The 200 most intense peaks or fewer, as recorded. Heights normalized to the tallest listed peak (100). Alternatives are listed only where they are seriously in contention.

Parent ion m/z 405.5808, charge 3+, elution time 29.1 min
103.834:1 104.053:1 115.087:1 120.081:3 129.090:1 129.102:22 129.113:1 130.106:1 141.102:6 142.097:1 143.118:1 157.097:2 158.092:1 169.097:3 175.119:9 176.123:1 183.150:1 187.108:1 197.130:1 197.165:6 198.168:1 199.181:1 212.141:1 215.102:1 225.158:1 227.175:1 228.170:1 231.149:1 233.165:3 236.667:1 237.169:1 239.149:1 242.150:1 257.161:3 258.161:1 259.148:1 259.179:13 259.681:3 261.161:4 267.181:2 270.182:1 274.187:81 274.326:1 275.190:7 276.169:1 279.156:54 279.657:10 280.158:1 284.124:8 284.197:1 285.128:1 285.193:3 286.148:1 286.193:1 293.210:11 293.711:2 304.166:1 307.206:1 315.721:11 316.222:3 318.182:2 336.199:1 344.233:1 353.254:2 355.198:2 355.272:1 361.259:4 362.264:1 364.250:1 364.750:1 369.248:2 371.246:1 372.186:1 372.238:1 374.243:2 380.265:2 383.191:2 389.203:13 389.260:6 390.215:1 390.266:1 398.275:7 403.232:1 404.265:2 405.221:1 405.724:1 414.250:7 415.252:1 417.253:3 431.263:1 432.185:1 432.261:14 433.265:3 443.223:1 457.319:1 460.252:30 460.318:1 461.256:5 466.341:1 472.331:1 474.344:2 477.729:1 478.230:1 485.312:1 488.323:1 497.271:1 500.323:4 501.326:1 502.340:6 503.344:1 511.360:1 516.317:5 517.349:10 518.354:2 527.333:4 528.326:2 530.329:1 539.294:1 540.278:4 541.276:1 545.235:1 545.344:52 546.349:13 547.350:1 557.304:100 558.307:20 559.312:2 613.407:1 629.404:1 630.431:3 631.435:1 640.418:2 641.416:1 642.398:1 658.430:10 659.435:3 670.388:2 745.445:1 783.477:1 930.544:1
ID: GVKFLLPADVR
Certainty: 99%
Mods: none
Molecular formula: C57H95N15O14
Cleavages seen: 8 of 10
Protein match: Phosphoglycerate kinase (pgk, B2UKW8)
Precursor neutral mass: 1213.721 Da
Residues whose order the peaks leave open: G1-V2, A8-D9
Peak annotations:
ion	m/z
y1	175.119
y2	274.187
y4	460.252
y5	557.304
y5^2	279.156
y6	670.388
y7	783.477
y8	930.544
b2	157.097
b3	285.193
b4	432.261
b5	545.344
b6	658.430
y1-NH3	158.092
y2-NH3	257.161
y3-NH3	372.186
y4-NH3	443.223
y5-H2O	539.294
y5-NH3	540.278
b3-H2O	267.181
b4-H2O	414.250
b5-H2O	527.333
b6-H2O	640.418
a2	129.102
a4	404.265
a5	517.349
a6	630.431
PA-CO internal	141.102
PA internal	169.097
DV-CO internal	187.108
LL-CO internal	199.181
DV internal	215.102
LL internal	227.175
VK internal	228.170
FL-CO internal	233.165
FL internal	261.161
KF internal	276.169
PAD internal	284.124
FLL internal	374.243
PADV internal	383.191
VKFL internal	488.323
KFLL internal	502.340
F immonium	120.081
R immonium	129.113
a2 isotope	130.106
y1 isotope	176.123
y2 isotope	275.190
y5^2 isotope	279.657
y5^2 2nd isotope	280.158
PAD internal isotope	285.128
b3 isotope	286.193
b4-H2O isotope	415.252
b4 isotope	433.265
y4 isotope	461.256
KFLL internal isotope	503.344
a5 isotope	518.354
y5-NH3 isotope	541.276
b5 isotope	546.349
b5 2nd isotope	547.350
y5 isotope	558.307
y5 2nd isotope	559.312
a6 isotope	631.435
b6-H2O isotope	641.416
b6 isotope	659.435

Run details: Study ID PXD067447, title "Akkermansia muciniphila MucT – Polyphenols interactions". The analysed material came from Akkermansia muciniphila ATCC BAA-835. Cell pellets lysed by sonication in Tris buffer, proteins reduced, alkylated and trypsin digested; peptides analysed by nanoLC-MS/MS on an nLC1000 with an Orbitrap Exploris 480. Digestion protease: trypsin. Which instrument and fragmentation? Orbitrap Exploris 480 and HCD.